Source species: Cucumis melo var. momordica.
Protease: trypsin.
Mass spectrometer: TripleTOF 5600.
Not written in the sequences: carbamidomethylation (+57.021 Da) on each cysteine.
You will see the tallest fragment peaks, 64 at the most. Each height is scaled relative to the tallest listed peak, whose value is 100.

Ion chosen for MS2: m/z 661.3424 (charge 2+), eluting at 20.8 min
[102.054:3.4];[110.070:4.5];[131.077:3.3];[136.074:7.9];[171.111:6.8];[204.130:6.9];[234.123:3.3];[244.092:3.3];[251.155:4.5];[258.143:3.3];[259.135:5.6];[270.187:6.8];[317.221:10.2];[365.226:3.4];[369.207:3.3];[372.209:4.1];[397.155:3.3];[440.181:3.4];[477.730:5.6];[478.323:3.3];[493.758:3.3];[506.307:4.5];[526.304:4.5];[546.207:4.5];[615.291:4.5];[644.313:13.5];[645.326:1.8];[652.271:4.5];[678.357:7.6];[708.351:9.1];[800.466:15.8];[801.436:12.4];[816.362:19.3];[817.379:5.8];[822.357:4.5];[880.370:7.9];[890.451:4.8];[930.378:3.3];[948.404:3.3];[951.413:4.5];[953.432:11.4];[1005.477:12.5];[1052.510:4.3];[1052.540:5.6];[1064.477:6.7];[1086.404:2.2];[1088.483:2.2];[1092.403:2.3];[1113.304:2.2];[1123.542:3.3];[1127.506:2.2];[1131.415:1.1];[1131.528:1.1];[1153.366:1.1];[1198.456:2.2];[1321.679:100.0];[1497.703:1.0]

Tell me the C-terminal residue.
Lysine (K).

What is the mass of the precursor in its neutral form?
1320.670 Da; that is (m/z − 1.00728) times 2.

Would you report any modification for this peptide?
No modifications to list.

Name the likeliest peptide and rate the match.
AVVVHGDPDDLGK - 99%

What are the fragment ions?
imm(H) at 110.070; b2 at 171.111; y2 at 204.130; y3 at 317.221; b5 at 506.307; y6 at 644.313; b7 at 678.357; y8 at 816.362; b9 at 890.451; y9 at 953.432; b10 at 1005.477; y10 at 1052.510; precursor at 1321.679

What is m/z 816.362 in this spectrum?
At m/z 816.362 the ion is y8, which denotes the last 8 residues (GDPDDLGK), charge 1+.